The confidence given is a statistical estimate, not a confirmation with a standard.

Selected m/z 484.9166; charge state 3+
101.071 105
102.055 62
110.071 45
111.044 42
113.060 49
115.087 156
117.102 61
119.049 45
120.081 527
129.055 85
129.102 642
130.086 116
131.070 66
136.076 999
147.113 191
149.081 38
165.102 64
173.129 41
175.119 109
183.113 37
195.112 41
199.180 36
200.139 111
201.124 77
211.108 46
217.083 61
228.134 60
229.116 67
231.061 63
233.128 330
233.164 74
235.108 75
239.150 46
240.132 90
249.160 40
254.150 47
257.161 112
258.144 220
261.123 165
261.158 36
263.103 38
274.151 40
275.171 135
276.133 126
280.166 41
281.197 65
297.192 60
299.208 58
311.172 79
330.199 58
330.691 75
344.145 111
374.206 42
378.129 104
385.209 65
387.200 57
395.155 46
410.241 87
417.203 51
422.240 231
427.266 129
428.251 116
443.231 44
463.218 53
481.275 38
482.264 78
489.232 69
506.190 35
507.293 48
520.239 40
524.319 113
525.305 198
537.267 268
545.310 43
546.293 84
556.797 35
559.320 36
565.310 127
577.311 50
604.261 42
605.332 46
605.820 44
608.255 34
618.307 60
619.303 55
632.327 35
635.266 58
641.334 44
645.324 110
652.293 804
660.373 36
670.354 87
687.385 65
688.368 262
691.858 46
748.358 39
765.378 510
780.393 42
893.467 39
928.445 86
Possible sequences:
#1 AKVQ(+0.98)PYLDDFQK, secure, 99%
Modifications: deamidation on Q4 | Elemental formula: C67H101N15O21 | Error: -1.2 ppm | Share of listed intensity explained: 68% | Backbone bonds with an ion: 10 of 11 | Protein match: Apolipoprotein A-I (APOA1, P02647) | Measured neutral mass: 1451.728 Da | Order taken from the database: A1-K2
Interpreted peaks:
- 136.076: imm. Y
- 652.293: y(5)
- 129.102: y(1)-H2O
- 120.081: imm. F
- 765.378: y(6)
- 233.128: PY-CO internal
- 537.267: y(4)
- 688.368: b(6)
- 422.240: y(3)
- 258.144: y(2)-NH3
- 525.305: b(5)
- 147.113: y(1)
- 261.123: PY internal
- 275.171: y(2)
- 276.133: FQ internal
- 428.251: b(4)
- 130.086: y(1)-NH3
- 257.161: y(2)-H2O
- 200.139: b(2)
- 344.145: LDD internal
- 101.071: imm. Q
- 378.129: DDF internal
- 670.354: b(6)-H2O
- 410.241: b(4)-H2O
- 928.445: y(7)
- 235.108: DF-CO internal
- 489.232: VQ(+0.98)PY internal
- 281.197: b(3)-H2O
- 231.061: DD internal
- 618.307: y(10)-H2O 2+
- 299.208: b(3)
- 635.266: y(5)-NH3
- 507.293: b(5)-H2O
- 254.150: b(5)-H2O 2+
- 374.206: PYL internal
- 604.261: PYLDD internal
- 520.239: y(4)-NH3
- 748.358: y(6)-NH3
- 263.103: DF internal
- 183.113: b(2)-NH3
- 660.373: a(6)
- 506.190: DDFQ internal

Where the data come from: The biological material was derived from Homo sapiens. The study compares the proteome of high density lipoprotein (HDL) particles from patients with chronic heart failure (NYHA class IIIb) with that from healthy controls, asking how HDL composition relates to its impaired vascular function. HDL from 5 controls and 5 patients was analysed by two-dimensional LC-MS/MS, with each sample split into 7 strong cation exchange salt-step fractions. The sample: material: high density lipoprotein (HDL) particles; clinical group: chronic heart failure, NYHA class IIIb; fraction: SCX salt step 50 mM; method: 2D SCX/RP LC-MS/MS, Q Exactive. The sample was digested using trypsin. Fragmentation by HCD.